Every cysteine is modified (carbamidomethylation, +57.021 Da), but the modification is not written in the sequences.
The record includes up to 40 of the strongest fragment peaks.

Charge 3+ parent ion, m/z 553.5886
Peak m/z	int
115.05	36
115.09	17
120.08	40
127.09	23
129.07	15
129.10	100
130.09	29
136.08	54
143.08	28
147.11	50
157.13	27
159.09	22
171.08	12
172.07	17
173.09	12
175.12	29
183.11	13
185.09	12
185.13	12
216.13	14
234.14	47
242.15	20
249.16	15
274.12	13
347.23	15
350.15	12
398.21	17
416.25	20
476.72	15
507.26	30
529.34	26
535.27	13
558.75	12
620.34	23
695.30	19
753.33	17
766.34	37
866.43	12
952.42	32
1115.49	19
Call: (carb)-AGSTALYWACHGGHK (confidence 99%)
Modified residues: carbamylation on the N-terminus
Chemical formula: C72H103N23O21S
Explained intensity: 47%
Bonds covered: 9 of 14
Protein's organism: Homo sapiens
Marked peaks:
mz,ion
115.05,b1
129.10,y1-H2O
130.09,y1-NH3
136.08,imm. Y
147.11,y1
159.09,imm. W
172.07,b2
398.21,y4
476.72,y8²⁺
535.27,y5
695.30,y6
766.34,y7
952.42,y8
1115.49,y9

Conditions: Sample species: Homo sapiens. Sample conditions: material: lung tissue; clinical group: lung squamous cell carcinoma tumor; method: label-free LC-MS/MS, Q Exactive, basic reversed-phase fractionation; fraction: bRPLC fraction 03. Peptides were generated by digestion with trypsin. Fragmentation: HCD.